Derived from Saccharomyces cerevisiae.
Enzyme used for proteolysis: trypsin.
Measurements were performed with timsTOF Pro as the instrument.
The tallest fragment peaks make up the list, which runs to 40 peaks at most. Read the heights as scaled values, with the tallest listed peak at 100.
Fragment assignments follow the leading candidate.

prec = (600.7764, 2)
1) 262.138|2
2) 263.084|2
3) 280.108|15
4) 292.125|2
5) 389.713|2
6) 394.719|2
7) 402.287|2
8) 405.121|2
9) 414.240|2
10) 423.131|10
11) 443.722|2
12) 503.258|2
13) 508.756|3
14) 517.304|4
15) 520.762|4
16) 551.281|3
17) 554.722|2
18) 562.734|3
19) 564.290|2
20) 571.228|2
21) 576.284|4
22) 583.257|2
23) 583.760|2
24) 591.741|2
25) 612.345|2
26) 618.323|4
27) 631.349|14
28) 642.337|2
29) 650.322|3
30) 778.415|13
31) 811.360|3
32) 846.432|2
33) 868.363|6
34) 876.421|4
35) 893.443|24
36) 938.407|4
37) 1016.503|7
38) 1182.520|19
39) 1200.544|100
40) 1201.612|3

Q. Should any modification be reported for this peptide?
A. Yes. What should be reported: carbamidomethylation on C1.

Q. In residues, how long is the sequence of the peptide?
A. Peptide length = 9 residues.

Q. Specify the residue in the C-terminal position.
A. Lysine, written K.

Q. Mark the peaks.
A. 517.304 y4; 631.349 y5 +N; 778.415 y6 +F; 389.713 y6^2+; 893.443 y7 +D; 520.762 y8^2+ +F; 423.131 b3 +C[+57.0215]FD; 876.421 y7-17; 405.121 b3-18; 280.108 a2; 1200.544 p

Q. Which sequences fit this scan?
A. C[+57.0215]FDFNDVRK
Confidence in the match: 99%
Also possible: nothing close